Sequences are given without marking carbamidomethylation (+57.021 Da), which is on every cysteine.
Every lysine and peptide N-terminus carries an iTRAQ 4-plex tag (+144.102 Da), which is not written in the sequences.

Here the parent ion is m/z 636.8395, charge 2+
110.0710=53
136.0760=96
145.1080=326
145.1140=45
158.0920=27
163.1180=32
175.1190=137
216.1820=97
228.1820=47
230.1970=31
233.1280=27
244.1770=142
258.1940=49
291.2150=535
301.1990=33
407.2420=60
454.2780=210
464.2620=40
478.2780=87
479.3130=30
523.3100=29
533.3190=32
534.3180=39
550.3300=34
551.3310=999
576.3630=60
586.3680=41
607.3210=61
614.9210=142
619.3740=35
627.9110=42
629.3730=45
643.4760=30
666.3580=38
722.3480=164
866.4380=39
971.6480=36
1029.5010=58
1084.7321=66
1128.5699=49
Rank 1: VYAEDPYK
Certainty: confident
Modifications: only the fixed ones
Precursor mass error: +0.2 ppm
Explained intensity: 71%
Source protein: Propionyl-CoA carboxylase alpha chain, mitochondrial (Pcca, Q91ZA3)
Observed mass: 1271.664 Da
Identified fragments:
110.0710=53 "none"
136.0760=96 "immonium Y"
145.1080=326 "intact tag"
145.1140=45 "none"
158.0920=27 "none"
163.1180=32 "none"
175.1190=137 "none"
216.1820=97 "a1"
228.1820=47 "none"
230.1970=31 "none"
233.1280=27 "none"
244.1770=142 "b1"
258.1940=49 "none"
291.2150=535 "y1"
301.1990=33 "none"
407.2420=60 "b2"
454.2780=210 "y2"
464.2620=40 "none"
478.2780=87 "b3"
479.3130=30 "none"
523.3100=29 "none"
533.3190=32 "y3-H2O"
534.3180=39 "none"
550.3300=34 "none"
551.3310=999 "y3"
576.3630=60 "none"
586.3680=41 "none"
607.3210=61 "b4"
614.9210=142 "none"
619.3740=35 "none"
627.9110=42 "none"
629.3730=45 "none"
643.4760=30 "none"
666.3580=38 "y4"
722.3480=164 "b5"
866.4380=39 "y6"
971.6480=36 "none"
1029.5010=58 "y7"
1084.7321=66 "none"
1128.5699=49 "none"

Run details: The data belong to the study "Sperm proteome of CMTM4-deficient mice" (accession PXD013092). Biological source: Mus musculus. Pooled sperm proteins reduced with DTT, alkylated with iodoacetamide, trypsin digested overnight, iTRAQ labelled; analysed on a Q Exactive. Experimental condition: material: sperm; itraq mix: Cmtm4 knockout and wild type. Proteins were digested with trypsin. For these measurements the instrument was Q Exactive.